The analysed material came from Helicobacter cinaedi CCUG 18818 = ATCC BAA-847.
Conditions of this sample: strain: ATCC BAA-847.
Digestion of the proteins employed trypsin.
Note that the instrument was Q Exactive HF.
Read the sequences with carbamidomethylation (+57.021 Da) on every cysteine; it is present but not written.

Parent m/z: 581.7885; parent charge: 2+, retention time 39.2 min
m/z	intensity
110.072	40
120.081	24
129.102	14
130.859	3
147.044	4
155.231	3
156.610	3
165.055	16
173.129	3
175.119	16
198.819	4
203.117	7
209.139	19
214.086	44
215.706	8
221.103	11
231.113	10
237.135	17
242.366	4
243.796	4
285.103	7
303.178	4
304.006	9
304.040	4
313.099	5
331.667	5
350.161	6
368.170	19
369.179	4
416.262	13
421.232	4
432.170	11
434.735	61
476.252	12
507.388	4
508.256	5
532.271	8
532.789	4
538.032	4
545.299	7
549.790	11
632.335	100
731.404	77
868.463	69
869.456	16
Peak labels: y5 = 632.335, y6 = 731.404, y7 = 868.463, y7++ = 434.735, imm H = 110.072, imm F = 120.081, b3-CH4SO = 368.170, HV-CO internal = 209.139, HV internal = 237.135, y1 = 175.119, y3 = 416.262, y8-CH4SO++ = 476.252, b3 = 432.170, prec-CH4SO++ = 549.790, b2-CH4SO = 231.113, M[+15.9949]H internal = 285.103, y4 = 545.299, y8++ = 508.256, y2 = 303.178
Sequence: FM[+15.9949]HVSELQR 99%
PTMs: oxidation on M2; Elemental formula: C50H79N15O15S; Theoretical neutral mass: 1161.5601 Da; Precursor mass error: +2.0 ppm; Bonds covered: 8 of 8; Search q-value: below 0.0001; Source protein: UDP-N-acetylglucosamine 1-carboxyvinyltransferase (murA, A0AAI8MMJ4); Species: Helicobacter cinaedi; Observed mass: 1161.562 Da